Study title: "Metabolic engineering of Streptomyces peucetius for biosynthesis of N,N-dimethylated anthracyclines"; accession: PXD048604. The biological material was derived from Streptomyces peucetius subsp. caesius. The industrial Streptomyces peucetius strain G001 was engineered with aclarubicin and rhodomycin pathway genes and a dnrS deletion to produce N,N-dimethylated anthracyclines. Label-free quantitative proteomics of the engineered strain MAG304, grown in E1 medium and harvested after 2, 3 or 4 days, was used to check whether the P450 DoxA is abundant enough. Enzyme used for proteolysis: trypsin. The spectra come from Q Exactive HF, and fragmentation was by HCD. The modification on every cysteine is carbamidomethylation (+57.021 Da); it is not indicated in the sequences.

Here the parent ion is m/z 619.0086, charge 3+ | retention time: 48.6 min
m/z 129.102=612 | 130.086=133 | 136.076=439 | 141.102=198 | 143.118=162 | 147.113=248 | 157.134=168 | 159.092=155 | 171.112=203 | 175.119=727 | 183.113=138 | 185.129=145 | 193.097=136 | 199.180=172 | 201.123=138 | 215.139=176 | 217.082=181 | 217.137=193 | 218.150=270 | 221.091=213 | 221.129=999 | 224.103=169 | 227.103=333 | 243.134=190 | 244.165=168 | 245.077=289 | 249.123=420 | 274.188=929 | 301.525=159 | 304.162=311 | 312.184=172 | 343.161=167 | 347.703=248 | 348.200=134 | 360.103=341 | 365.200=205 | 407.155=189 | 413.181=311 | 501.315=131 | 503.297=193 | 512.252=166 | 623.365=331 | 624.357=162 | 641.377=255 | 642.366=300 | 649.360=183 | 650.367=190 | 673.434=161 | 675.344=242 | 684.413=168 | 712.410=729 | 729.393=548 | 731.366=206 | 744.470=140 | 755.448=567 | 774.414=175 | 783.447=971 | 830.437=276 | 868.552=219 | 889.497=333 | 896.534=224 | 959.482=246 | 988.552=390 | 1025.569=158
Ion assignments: y1-H2O (129.102) | y1-NH3 (130.086) | y1 (147.113) | imm W (159.092) | y2-NH3 (201.123) | y2 (218.150) | b6-H2O^2+ (312.184) | b7-H2O^2+ (347.703) | y6^2+ (365.200) | int(PEW) (413.181) | y4 (503.297) | int(PEWV) (512.252) | b6-H2O (623.365) | b6 (641.377) | a7 (684.413) | b7 (712.410) | y6 (729.393) | a8 (755.448) | b8 (783.447) | y7 (830.437) | b9 (896.534) | y8 (959.482) | b10 (1025.569)
Candidate: RVNLGTAALETPEWVAK
Confidence: high, 99%
Also possible: none
Modified residues: none | Elemental formula: C83H135N23O25 | Calculated monoisotopic mass: 1853.9999 Da | Precursor mass error: +2.2 ppm | Explained intensity: 40% | Backbone bonds with an ion: 9 of 16 | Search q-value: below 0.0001 | Source protein: Phosphoribosyl isomerase A (priA, A0ABY6I3N4) | Location: 100-116 | Residues whose order the peaks leave open: R1-T6, P12-E13, W14-V15